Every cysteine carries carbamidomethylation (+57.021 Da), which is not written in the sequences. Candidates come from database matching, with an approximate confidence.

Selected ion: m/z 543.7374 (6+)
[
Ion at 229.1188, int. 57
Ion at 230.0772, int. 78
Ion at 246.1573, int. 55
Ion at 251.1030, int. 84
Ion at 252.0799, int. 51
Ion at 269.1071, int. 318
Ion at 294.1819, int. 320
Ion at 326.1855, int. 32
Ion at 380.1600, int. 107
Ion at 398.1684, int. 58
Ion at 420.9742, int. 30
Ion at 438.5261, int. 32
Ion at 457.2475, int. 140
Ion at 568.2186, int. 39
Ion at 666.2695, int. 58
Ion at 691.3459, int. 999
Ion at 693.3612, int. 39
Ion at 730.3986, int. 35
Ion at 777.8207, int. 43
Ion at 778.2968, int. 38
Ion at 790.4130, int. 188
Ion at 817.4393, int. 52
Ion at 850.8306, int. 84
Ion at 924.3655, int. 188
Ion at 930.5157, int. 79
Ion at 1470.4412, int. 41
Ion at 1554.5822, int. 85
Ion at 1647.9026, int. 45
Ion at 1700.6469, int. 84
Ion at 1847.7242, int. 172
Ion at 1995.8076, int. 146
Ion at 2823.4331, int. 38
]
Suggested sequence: MHSEDSPDHHDHQFFFLDNMVFSYFK (prob. 90%)
PTMs: none | Chemical formula: C149H197N37O43S2 | Precursor error: +0.0 ppm | Explained intensity: 71% | Cleavages seen: 7 of 25 | Protein match: Hemopexin (hpx, Q6PHG2) | Protein positions: 108-133 | Order taken from the database: M1-H2, S3-F14, F16-M20, F22-S23, F25-K26
Matched peaks:
[
Ion at 229.1188, int. 57 "int. LD"
Ion at 230.0772, int. 78 "int. DN"
Ion at 246.1573, int. 55 "?"
Ion at 251.1030, int. 84 "int. SY"
Ion at 252.0799, int. 51 "?"
Ion at 269.1071, int. 318 "b(2)"
Ion at 294.1819, int. 320 "y(2)"
Ion at 326.1855, int. 32 "?"
Ion at 380.1600, int. 107 "?"
Ion at 398.1684, int. 58 "?"
Ion at 420.9742, int. 30 "?"
Ion at 438.5261, int. 32 "?"
Ion at 457.2475, int. 140 "y(3)"
Ion at 568.2186, int. 39 "?"
Ion at 666.2695, int. 58 "?"
Ion at 691.3459, int. 999 "y(5)"
Ion at 693.3612, int. 39 "?"
Ion at 730.3986, int. 35 "?"
Ion at 777.8207, int. 43 "?"
Ion at 778.2968, int. 38 "?"
Ion at 790.4130, int. 188 "y(6)"
Ion at 817.4393, int. 52 "?"
Ion at 850.8306, int. 84 "b(14)++"
Ion at 924.3655, int. 188 "b(15)++"
Ion at 930.5157, int. 79 "?"
Ion at 1470.4412, int. 41 "?"
Ion at 1554.5822, int. 85 "?"
Ion at 1647.9026, int. 45 "?"
Ion at 1700.6469, int. 84 "b(14)"
Ion at 1847.7242, int. 172 "b(15)"
Ion at 1995.8076, int. 146 "?"
Ion at 2823.4331, int. 38 "?"
]

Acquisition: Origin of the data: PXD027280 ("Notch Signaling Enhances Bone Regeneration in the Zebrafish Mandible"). The sample was prepared from Danio rerio. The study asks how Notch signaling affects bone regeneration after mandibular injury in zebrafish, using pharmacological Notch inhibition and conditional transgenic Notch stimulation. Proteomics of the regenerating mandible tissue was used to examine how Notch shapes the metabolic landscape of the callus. Sample conditions: material: regenerating mandible tissue. Proteins were cut into peptides with trypsin. MS used: Q Exactive HF. Where isotope peaks gave a fragment's charge, it was converted to its singly charged m/z.